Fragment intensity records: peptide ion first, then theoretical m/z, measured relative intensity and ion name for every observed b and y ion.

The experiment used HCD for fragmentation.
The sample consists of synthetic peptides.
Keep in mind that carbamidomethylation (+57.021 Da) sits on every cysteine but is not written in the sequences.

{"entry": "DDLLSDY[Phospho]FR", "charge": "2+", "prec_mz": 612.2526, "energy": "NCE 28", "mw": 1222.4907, "peak_list": [[175.119,2,"y1"],[231.061,12,"b2"],[322.187,2,"y2"],[344.145,32,"b3"],[440.684,3,"y6 2+"],[457.229,3,"b4"],[497.226,1,"y7 2+"],[565.217,8,"y3"],[680.244,14,"y4"],[767.276,100,"y5"],[880.360,39,"y6"],[993.444,4,"y7"]]}

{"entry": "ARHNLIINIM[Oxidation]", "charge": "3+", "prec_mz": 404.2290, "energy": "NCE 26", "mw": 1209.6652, "peak_list": [[166.053,93,"y1"],[183.106,2,"b3 2+"],[240.127,22,"b4 2+"],[279.137,17,"y2"],[296.669,57,"b5 2+"],[353.211,44,"b6 2+"],[365.204,10,"b3"],[393.180,2,"y3"],[409.753,38,"b7 2+"],[466.775,100,"b8 2+"],[479.247,19,"b4"],[506.264,1,"y4"],[523.317,16,"b9 2+"],[592.331,38,"b5"],[705.415,39,"b6"],[818.500,13,"b7"],[932.542,40,"b8"]]}

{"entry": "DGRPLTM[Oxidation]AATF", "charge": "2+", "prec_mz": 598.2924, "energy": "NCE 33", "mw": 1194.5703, "peak_list": [[166.086,80,"y1"],[267.134,100,"y2"],[320.674,2,"b6 2+"],[329.157,27,"b3"],[338.171,2,"y3"],[394.192,48,"b7 2+"],[429.711,56,"b8 2+"],[465.229,12,"b9 2+"],[515.753,22,"b10 2+"],[539.294,14,"b5"],[640.341,18,"b6"],[787.377,33,"b7"],[858.414,39,"b8"],[929.451,43,"b9"],[1030.499,10,"b10"]]}

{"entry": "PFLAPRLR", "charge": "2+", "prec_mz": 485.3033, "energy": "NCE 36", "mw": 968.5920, "peak_list": [[175.119,85,"y1"],[245.128,100,"b2"],[271.182,8,"y4 2+"],[288.203,11,"y2"],[306.701,5,"y5 2+"],[358.213,9,"b3"],[436.777,36,"y7 2+"],[541.357,29,"y4"],[612.394,31,"y5"],[725.478,48,"y6"],[872.547,39,"y7"]]}